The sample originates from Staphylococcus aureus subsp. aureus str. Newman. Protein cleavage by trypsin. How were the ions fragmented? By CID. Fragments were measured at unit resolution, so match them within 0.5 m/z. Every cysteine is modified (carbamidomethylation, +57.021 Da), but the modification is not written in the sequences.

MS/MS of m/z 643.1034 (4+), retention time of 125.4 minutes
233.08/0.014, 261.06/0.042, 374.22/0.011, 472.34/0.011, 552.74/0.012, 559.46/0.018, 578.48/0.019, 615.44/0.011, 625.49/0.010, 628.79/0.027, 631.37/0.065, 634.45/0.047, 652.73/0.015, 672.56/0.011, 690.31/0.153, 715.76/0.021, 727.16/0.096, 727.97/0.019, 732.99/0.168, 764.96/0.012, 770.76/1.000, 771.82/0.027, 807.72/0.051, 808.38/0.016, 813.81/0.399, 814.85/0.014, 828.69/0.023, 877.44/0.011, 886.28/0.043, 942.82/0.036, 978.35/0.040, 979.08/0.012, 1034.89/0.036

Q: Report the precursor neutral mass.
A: 2568.384 Da [(m/z − 1.00728) × 4].

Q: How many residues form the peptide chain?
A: 23 amino acid residues.

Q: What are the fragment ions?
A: 715.76 y13^2+, 828.69 y15^2+ +LL, 942.82 y17^2+ +ID, 628.79 y17^3+, 978.35 y18^2+ +A, 1034.89 y19^2+ +L, 690.31 y19^3+, 732.99 y20^3+ +Q, 770.76 y21^3+ +L, 261.06 b2 +ME, 727.16 y20-18^3+ or y20-17^3+, 813.81 b14^2+ or y22^3+

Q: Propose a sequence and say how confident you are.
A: MELQLAIDLLNKEDAAELANKVK
Estimated probability: 99%
Other contenders: none